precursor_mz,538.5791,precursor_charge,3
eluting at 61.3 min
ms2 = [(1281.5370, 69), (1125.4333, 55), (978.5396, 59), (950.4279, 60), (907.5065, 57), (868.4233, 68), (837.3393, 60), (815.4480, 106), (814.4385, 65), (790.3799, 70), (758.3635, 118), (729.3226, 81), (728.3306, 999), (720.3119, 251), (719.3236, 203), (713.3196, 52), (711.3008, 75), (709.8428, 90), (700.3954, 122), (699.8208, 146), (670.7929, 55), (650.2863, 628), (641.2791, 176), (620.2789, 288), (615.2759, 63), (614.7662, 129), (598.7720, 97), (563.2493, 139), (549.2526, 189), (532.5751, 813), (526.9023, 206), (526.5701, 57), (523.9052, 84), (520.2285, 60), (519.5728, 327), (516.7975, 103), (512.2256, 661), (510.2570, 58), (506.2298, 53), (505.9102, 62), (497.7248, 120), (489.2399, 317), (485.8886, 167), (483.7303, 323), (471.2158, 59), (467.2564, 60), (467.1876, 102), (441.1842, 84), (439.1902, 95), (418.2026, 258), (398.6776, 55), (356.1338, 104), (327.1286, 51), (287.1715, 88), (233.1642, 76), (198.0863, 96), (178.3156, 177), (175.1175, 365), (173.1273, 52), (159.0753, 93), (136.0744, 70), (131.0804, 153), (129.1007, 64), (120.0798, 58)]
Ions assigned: y1 175.1175 | y4 418.2026 | y5 489.2399 | y6 620.2789 | y8 790.3799 | y12^2 614.7662 | y13^2 650.2863 | y14^2 699.8208 | y15^2 728.3306 | y15^3 485.8886 | y16^3 519.5728 | b2 159.0753 | y13-H2O 1281.5370 | y13-H2O^2 641.2791 | y15-H2O^2 719.3236 | b3-H2O 198.0863 | a2 131.0804 | precursor-H2O^3 532.5751
Matches:
  GTGVAASELGLMAGADR with a calcium ion in place of two protons (+37.947 Da); the site is not settled (90%)
Precursor neutral mass: 1612.715 Da

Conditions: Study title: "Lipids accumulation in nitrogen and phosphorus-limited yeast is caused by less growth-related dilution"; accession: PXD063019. Organisms in this study: Yarrowia lipolytica and Rhodotorula toruloides. Sample details: strain: IFO0880; material: cells; method: label-free data-dependent acquisition, Orbitrap Fusion Lumos. Digested with trypsin. Precursors were fragmented using HCD.